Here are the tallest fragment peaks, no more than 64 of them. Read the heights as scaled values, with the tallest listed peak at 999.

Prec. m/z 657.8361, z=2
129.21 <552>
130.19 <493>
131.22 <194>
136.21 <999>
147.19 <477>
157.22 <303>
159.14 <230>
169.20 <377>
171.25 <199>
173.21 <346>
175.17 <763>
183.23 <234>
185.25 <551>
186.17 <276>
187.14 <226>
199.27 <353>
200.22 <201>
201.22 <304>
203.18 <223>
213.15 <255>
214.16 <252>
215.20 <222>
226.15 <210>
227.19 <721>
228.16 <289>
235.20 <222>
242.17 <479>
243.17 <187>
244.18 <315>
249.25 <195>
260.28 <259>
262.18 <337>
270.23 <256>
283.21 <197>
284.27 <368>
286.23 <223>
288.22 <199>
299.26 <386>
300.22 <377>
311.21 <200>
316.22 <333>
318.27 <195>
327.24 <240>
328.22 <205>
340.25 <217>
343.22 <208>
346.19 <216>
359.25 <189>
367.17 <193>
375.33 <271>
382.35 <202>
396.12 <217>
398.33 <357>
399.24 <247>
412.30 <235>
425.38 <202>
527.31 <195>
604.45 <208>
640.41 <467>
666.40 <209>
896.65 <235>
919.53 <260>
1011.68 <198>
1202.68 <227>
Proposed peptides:
  TTTDTELQHIR (90%)
  QDSATRTRHSR (5%)
The fragments do not clearly separate these candidates.
PTMs: none; Chemical formula: C54H91N17O21; Precursor error: +0.1 ppm; Matched intensity: 17%; Bond coverage: 7 of 10; Source protein: Eukaryotic translation initiation factor 6 (408573, A0A7M7R4N6); Residues: 75-85; Protein's organism: Apis mellifera; Cleavage: one end was not made by the enzyme
Labelled peaks (best match): {"157.22": "y1-H2O", "175.17": "y1 or a2", "203.18": "b2", "270.23": "y2-H2O", "286.23": "b3-H2O", "288.22": "y2", "398.33": "y6^2+", "425.38": "y3", "666.40": "y5", "896.65": "y7", "1011.68": "y8"}

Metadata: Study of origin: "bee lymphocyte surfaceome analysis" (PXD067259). Taxonomy: Apis mellifera. Conditions of this sample: material: hemocytes; extract: cell-surface tryptic shaving peptides. Digestion was done with trypsin. Peptides were fragmented with HCD and the spectra were recorded on Orbitrap Exploris 240. Low-resolution MS/MS; allow 0.5 m/z on fragment masses.